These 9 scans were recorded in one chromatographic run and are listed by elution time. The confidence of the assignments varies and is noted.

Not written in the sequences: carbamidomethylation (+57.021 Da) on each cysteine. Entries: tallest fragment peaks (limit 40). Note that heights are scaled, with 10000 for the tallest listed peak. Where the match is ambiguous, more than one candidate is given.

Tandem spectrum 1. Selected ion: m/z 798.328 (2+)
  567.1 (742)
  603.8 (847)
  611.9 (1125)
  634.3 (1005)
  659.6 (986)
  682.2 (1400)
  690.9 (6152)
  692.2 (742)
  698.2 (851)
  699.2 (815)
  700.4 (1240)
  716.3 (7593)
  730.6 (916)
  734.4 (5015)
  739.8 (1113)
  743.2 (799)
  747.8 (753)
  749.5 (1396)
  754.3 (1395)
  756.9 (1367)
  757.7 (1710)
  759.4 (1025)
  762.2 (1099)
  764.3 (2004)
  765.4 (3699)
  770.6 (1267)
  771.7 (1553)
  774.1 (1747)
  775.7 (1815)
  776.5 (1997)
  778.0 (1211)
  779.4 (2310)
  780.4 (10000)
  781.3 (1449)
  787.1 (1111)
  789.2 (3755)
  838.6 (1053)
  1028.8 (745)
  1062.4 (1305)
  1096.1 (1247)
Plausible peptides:
  TISACSHEESEGCK with an M+1 precursor: 50%
  none of these: 50%
Neutral mass: 1594.641 Da (M+1 peak)
Assignments: 611.9 (y10 2+) | 690.9 (y12 2+) | 692.2 (y6-NH3) | 789.2 (precursor-H2O 2+) | 1062.4 (y9)

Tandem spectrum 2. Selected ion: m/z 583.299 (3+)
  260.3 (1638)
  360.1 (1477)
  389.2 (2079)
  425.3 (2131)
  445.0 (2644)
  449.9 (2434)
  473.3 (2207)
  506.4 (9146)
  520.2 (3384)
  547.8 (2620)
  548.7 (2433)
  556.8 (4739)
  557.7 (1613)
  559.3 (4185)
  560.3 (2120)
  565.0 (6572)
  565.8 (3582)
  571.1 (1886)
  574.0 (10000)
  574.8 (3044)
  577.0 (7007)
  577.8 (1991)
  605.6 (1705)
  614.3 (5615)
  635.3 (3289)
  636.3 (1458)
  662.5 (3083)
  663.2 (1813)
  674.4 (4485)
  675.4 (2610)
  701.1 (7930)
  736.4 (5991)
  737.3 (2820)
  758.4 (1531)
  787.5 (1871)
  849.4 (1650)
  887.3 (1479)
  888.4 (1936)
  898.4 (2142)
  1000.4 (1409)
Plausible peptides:
  GLFHSDGALLTDPFTR with an M+1 precursor: 85%
  none of these: 15%
Backbone bonds with an ion: 5 of 15 | Neutral mass: 1746.875 Da (M+1 peak)
Assignments: 425.3 (y7 2+) | 449.9 (b9 2+) | 506.4 (b10 2+) | 520.2 (y4) | 547.8 (b11-H2O 2+) | 556.8 (b11 2+) | 577.0 (precursor-H2O 3+) | 614.3 (b12 2+) | 635.3 (y5) | 636.3 (y5 isotope) | 663.2 (b13 2+) | 736.4 (y6) | 737.3 (y6 isotope) | 849.4 (y7) | 898.4 (b9)

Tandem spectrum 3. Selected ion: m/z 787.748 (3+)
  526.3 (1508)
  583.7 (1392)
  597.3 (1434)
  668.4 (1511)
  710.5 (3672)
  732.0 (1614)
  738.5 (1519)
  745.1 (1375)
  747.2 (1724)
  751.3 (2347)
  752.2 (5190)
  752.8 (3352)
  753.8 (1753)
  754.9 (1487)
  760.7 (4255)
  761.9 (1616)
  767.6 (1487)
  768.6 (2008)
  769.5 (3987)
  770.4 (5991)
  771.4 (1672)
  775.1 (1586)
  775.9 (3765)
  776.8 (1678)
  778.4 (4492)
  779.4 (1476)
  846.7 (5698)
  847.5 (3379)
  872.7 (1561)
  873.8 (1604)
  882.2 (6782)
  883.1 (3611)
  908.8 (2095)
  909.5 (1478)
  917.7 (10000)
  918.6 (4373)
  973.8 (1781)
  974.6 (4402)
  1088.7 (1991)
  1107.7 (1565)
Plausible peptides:
  LADLLAATQDFSTSHIVVAGSSR with an M+2 precursor: 75%
  none of these: 25%
Neutral mass: 2360.222 Da (M+2 peak)
Assignments: 526.3 (b5) | 597.3 (b6) | 668.4 (b7) | 732.0 (y14 2+) | 751.3 (b8-H2O) | 769.5 (b8) | 846.7 (y16 2+) | 882.2 (y17 2+) | 917.7 (y18 2+)

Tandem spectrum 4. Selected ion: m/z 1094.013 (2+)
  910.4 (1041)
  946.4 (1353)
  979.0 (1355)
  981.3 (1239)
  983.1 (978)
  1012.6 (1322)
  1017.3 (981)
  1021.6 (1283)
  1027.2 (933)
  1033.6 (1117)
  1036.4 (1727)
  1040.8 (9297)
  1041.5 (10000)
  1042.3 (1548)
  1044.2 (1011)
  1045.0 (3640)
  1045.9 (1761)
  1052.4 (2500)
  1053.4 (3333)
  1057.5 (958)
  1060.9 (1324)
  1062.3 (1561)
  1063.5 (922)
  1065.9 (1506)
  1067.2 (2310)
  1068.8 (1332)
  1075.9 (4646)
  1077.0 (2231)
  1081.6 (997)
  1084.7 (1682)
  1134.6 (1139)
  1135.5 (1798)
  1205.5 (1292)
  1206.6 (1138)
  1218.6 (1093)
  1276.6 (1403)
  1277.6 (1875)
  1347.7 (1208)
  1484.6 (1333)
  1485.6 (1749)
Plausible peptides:
  DDVATAEHAAATTEEEVASLR with an M+1 precursor: 90%
Backbone bonds with an ion: 6 of 20 | Neutral mass: 2186.011 Da (M+1 peak)
Assignments: 910.4 (b9) | 981.3 (b10) | 1033.6 (y9) | 1052.4 (b11) | 1084.7 (precursor-H2O 2+) | 1134.6 (y10) | 1135.5 (b12-H2O) | 1205.5 (y11) | 1206.6 (y11 isotope) | 1276.6 (y12) | 1347.7 (y13) | 1484.6 (y14)

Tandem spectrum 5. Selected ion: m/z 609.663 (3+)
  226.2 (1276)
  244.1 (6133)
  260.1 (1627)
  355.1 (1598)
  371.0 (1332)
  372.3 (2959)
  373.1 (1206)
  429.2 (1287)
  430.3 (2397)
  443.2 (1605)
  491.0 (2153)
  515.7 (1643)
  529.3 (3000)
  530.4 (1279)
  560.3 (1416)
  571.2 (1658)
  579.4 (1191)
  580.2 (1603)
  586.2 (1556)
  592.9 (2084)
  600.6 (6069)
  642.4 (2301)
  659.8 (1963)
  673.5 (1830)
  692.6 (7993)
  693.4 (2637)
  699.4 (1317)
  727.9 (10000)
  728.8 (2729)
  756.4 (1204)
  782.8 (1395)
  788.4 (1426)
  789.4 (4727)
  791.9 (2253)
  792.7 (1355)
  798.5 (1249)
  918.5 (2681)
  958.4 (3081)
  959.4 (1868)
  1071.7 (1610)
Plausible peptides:
  SGPELTIEMILQAAQPK with an M+1 precursor: 98%
Backbone bonds with an ion: 5 of 16 | Neutral mass: 1825.967 Da (M+1 peak)
Assignments: 226.2 (y2-H2O) | 244.1 (y2) | 372.3 (y3) | 443.2 (y4) | 592.9 (b11 2+) | 642.4 (y6) | 692.6 (b13 2+) | 727.9 (b14 2+) | 791.9 (b15 2+) | 958.4 (b9) | 959.4 (b9 isotope)

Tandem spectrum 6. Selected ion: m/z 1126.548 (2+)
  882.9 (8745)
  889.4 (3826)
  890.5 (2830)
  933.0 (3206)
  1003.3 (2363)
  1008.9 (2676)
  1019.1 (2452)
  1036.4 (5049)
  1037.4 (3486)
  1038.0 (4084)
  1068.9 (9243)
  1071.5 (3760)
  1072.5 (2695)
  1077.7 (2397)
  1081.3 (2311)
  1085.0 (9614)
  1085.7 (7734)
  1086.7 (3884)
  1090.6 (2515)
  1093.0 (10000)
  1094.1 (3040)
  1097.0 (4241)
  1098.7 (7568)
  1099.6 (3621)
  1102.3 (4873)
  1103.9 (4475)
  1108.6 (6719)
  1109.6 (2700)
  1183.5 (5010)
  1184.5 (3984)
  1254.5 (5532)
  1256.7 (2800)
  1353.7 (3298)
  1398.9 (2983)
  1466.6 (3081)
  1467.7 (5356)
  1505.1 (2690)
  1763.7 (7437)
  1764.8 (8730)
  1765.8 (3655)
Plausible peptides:
  DVATTPAELVAFFHDMSLMR with an M+1 precursor: 90%
Backbone bonds with an ion: 9 of 19 | Neutral mass: 2251.081 Da (M+1 peak)
Assignments: 882.9 (y15 2+) | 889.4 (y7) | 933.0 (y16 2+) | 1019.1 (y18 2+) | 1036.4 (y8) | 1037.4 (y8 isotope) | 1183.5 (y9) | 1184.5 (y9 isotope) | 1254.5 (y10) | 1353.7 (y11) | 1466.6 (y12) | 1763.7 (y15) | 1764.8 (y15 isotope)

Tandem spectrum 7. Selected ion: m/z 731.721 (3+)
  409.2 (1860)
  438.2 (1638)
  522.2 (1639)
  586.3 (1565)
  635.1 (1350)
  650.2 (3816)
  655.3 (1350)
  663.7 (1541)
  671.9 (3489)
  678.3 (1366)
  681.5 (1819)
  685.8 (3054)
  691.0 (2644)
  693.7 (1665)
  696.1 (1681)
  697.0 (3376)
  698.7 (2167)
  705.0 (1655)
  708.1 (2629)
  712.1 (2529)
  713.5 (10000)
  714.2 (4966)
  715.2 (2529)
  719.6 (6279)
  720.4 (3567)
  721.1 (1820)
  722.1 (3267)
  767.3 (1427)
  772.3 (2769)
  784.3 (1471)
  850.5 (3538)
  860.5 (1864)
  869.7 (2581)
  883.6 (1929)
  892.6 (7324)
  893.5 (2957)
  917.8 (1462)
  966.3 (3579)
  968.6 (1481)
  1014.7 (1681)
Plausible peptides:
  EVNIDNVSTLTGVISQIFDK with an M+1 precursor: 90%
Backbone bonds with an ion: 6 of 19 | Neutral mass: 2192.141 Da (M+1 peak)
Assignments: 409.2 (y3) | 438.2 (b4-H2O) | 522.2 (y4) | 650.2 (y5) | 671.9 (b13 2+) | 696.1 (y13-H2O 2+) | 705.0 (y13 2+) | 719.6 (b14-H2O 2+) | 767.3 (b7-NH3) | 772.3 (b15 2+) | 784.3 (b7) | 850.5 (y7) | 883.6 (b17-H2O 2+) | 892.6 (b17 2+) | 966.3 (b18 2+) | 1014.7 (b19-H2O 2+)

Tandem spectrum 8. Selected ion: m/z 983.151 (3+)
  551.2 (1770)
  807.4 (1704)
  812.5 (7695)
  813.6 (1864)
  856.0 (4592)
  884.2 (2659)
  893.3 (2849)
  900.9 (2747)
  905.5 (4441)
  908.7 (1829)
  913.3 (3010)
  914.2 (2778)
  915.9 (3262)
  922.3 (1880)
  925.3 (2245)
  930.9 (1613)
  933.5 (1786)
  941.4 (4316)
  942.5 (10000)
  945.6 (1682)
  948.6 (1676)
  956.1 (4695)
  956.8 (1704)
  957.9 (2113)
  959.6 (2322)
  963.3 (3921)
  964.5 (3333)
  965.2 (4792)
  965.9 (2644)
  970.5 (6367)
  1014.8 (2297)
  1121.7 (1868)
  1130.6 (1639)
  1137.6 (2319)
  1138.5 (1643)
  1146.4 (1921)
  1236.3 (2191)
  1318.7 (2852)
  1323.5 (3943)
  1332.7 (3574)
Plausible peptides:
  IAVPMFFLAMDSPQNFDSEALAGTVFK with an M+1 precursor: 60%
  none of these: 40%
Neutral mass: 2946.431 Da (M+1 peak)
Assignments: 551.2 (y5) | 812.5 (y15 2+) | 856.0 (y16 2+) | 905.5 (b16 2+) | 913.3 (y17 2+) | 963.3 (b17 2+) | 1014.8 (y19 2+) | 1121.7 (b10) | 1137.6 (y11) | 1138.5 (y11 isotope) | 1323.5 (b12)

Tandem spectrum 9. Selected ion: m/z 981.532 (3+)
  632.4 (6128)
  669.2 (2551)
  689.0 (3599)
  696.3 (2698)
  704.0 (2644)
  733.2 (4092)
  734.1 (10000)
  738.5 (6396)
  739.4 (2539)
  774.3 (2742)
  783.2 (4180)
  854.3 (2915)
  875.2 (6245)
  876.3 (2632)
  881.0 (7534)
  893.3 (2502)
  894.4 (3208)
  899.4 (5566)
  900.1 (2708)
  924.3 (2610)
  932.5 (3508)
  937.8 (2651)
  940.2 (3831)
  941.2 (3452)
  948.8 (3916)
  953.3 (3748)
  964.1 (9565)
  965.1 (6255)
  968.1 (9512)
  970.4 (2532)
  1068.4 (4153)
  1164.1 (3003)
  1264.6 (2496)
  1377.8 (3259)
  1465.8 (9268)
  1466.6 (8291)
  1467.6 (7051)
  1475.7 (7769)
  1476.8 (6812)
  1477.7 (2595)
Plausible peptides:
  NYLQDQLLGFALVPLPDVVAAEGGTLAR with an M+2 precursor: 35%
  N[+0.9840]YLQDQLLGFALVPLPDVVAAEGGTLAR with an M+1 precursor: 10%
  none of these: 55%
Neutral mass: 2941.574 Da (M+2 peak)
Assignments for the leading candidate: 733.2 (y15 2+) | 774.3 (y8) | 783.2 (y16 2+) | 875.2 (y18 2+ or b7) | 948.8 (y19 2+) | 970.4 (b8-H2O) | 1465.8 (y15) | 1466.6 (y15 isotope) | 1475.7 (b13) | 1476.8 (b13 isotope)

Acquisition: Only two runs are present: one labelled as a control and one labelled 'PDSSalt', probably a salt treatment or a different sample type. The enzyme used for digestion was trypsin. Ion dissociation was performed by CID. Fragment masses are of low resolution, good to about 0.5 m/z.